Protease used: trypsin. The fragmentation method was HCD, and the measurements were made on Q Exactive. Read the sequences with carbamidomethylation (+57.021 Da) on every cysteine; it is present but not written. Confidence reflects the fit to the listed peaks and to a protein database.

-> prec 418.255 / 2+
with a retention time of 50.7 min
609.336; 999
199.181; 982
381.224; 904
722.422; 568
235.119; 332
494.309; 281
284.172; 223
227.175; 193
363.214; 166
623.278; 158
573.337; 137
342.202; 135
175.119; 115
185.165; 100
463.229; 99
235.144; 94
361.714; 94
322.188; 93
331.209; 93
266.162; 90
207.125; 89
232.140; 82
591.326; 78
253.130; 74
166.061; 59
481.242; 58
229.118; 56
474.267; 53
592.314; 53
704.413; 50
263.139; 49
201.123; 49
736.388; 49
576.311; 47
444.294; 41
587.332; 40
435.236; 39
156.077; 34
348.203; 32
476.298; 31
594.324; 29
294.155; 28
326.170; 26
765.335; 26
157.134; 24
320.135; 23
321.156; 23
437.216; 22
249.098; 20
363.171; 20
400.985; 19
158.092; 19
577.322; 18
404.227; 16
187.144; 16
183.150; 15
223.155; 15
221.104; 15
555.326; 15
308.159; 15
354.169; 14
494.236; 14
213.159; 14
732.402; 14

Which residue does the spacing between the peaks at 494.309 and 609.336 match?
The step is 115.027; aspartate (D) has residue mass 115.027 and matches it.

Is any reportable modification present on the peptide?
No modifications to list.

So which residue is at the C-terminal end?
That is lysine (K).

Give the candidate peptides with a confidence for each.
LLDLPHK
Confidence: 99%
Not ruled out: none

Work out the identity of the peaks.
284.172	y2
381.224	y3
494.309	y4
609.336	y5
722.422	y6
361.714	y6++
227.175	b2
342.202	b3
266.162	y2-H2O
363.214	y3-H2O
476.298	y4-H2O
591.326	y5-H2O
592.314	y5-NH3
704.413	y6-H2O
199.181	a2
201.123	LD-CO internal
207.125	PH-CO internal
229.118	LD internal
235.119	PH internal
326.170	DLP internal
348.203	LPH internal
463.229	DLPH internal